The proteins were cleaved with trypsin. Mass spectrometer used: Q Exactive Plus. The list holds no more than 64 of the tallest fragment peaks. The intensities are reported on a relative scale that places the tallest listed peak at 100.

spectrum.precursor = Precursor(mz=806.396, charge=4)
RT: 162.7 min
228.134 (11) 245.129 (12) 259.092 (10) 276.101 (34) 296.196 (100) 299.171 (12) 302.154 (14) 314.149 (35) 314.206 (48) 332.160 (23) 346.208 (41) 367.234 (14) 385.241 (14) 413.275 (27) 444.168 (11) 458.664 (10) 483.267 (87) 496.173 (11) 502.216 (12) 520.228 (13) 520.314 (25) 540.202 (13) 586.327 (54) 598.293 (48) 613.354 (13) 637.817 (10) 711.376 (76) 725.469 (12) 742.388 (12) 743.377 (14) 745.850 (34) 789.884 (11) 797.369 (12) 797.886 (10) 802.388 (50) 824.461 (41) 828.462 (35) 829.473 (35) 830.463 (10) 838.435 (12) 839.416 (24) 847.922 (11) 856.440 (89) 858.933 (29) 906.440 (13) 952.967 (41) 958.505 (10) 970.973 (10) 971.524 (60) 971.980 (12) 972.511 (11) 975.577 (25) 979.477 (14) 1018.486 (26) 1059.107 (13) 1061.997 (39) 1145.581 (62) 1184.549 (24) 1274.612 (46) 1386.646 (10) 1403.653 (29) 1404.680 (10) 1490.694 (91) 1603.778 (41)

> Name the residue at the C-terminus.
Lysine, written K.

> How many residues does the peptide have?
A total of 29 residues.

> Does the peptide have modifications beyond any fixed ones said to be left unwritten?
The answer is yes: propionamide on C20.

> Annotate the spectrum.
346.208: y4; 483.267: y5; 598.293: y6; 711.376: y7; 824.461: y8; 971.524: y9; 1145.581: y10; 1274.612: y11; 637.817: y11++; 1403.653: y12; 1490.694: y13; 745.850: y13++; 1603.778: y14; 802.388: y14++; 858.933: y15++; 952.967: y17++; 1018.486: y18++; 1061.997: y19++; 314.206: b3; 413.275: b4; 613.354: b6; 742.388: b7; 856.440: b8; 1386.646: y12-NH3; 296.196: b3-H2O; 838.435: b8-H2O; 839.416: b8-NH3; 245.129: int PF; 259.092: int EE; 276.101: int SMG; 302.154: int GML; 314.149: int PFS-H2O; 332.160: int PFS; 385.241: int TLVA

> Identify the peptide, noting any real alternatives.
1. VTLVAEENPFSMGMLLSEEC(+71.04)FILDHGAAK: 0.90

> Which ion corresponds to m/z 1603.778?
Peak m/z 1603.778 -> y14: the last 14 residues (LSEECFILDHGAAK), charge 1+.

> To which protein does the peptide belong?
Scinderin (Scin, Q60604), residues 263 to 291.

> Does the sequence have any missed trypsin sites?
No.

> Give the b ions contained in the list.
b3, b4, b6, b7 and b8.